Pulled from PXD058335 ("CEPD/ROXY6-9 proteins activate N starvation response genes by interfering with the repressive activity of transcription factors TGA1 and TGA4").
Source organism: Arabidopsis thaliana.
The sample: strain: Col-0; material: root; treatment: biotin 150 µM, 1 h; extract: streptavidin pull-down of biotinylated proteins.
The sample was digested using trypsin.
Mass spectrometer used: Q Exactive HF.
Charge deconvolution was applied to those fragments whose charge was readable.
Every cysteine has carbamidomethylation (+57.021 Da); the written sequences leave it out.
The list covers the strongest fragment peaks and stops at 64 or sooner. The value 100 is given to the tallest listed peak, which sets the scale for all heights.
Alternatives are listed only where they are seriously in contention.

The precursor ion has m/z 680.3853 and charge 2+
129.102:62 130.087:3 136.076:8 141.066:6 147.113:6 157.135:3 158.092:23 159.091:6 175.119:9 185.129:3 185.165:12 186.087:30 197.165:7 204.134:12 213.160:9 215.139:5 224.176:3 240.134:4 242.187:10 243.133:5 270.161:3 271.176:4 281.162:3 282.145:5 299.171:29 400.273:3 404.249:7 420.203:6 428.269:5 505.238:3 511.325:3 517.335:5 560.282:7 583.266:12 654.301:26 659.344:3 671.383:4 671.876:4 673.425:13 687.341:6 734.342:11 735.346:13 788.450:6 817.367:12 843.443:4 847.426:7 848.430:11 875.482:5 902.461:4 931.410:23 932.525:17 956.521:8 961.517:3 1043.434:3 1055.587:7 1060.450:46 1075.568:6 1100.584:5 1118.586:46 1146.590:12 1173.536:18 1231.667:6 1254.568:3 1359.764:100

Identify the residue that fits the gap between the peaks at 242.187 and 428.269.
The spacing comes out at 186.082. That corresponds to tryptophan (W), residue mass 186.079.

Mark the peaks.
147.113,y1 +K
204.134,y2 +G
404.249,y4 +VT
517.335,y5 +L
673.425,y7 +GV
788.450,y8 +N[Deamidated]
875.482,y9 +S
1118.586,y11 +WG
1231.667,y12 +I
242.187,b2 +KI
428.269,b3 +W
687.341,b6 +GSN[Deamidated]
843.443,b8 +GV
956.521,b9 +L
1055.587,b10 +V
129.102,y1-H2O
130.087,y1-NH3
1100.584,y11-H2O
224.176,b2-H2O
400.273,a3
671.383,precursor-H2O 2+
671.876,precursor-NH3 2+
1359.764,precursor
159.091,imm W

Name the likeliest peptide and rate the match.
KIWGSN[Deamidated]GVLVTGK, confident

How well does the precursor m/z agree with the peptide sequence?
By calculation the m/z is 680.3852, which means an error of +0.2 ppm.